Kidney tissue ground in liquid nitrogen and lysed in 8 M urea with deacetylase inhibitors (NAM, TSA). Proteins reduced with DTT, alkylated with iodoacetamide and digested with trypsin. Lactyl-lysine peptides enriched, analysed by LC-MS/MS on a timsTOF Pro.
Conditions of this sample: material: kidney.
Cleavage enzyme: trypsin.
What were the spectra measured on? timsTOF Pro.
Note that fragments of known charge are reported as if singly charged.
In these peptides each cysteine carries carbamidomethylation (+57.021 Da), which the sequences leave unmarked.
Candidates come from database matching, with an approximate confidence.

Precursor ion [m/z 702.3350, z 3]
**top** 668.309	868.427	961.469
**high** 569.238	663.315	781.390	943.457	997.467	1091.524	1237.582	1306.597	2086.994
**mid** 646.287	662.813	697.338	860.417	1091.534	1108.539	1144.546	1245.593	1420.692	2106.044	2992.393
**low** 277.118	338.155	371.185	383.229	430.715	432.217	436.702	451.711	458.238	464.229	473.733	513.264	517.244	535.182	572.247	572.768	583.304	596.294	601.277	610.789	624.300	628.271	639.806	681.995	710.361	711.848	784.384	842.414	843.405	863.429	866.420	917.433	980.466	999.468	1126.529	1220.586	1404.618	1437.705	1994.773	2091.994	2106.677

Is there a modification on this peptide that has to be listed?
Yes, it carries hydroxyisobutyrylation on K7.

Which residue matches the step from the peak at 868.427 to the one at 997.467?
Measured gap 129.040 versus residue mass 129.043: a match to glutamate (E).

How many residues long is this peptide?
17 residues in total.

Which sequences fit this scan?
TPMTSQK[hydroxyisobutyryl]TFESLVDFCK (very likely, 90%)

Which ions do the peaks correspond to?
668.309 -> y5+, 868.427 -> y7+, 961.469 -> b8+, 943.457 -> b8-H2O+, 781.390 -> y6+, 569.238 -> y4+, 997.467 -> y8+, 1237.582 -> b10+, 1091.524 -> b9-NH3+, 1306.597 -> b11-H2O+, 860.417 -> b7+, 1420.692 -> b12-NH3+, 1144.546 -> y9+, 1108.539 -> b9+, 662.813 -> b11++, 646.287 -> b6+, 1245.593 -> y10+, 430.715 -> b7++, 610.789 -> b10-NH3++, 842.414 -> b7-H2O+, 628.271 -> b6-H2O+, 1437.705 -> b12+, 1126.529 -> y9-H2O+, 277.118 -> FE internal, 843.405 -> b7-NH3+, 572.768 -> y9++

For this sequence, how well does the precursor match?
The mass error is -1.2 ppm, as the calculated m/z is 702.3358.

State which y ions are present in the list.
y4, y5, y6, y7, y8, y9 and y10.

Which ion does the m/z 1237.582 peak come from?
m/z 1237.582 corresponds to b10+, i.e. the first 10 residues (TPMTSQKTFE), charge 1+.

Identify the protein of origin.
Hydroxyacyl-coenzyme A dehydrogenase, mitochondrial (Hadh, Q61425), residues 186 to 202.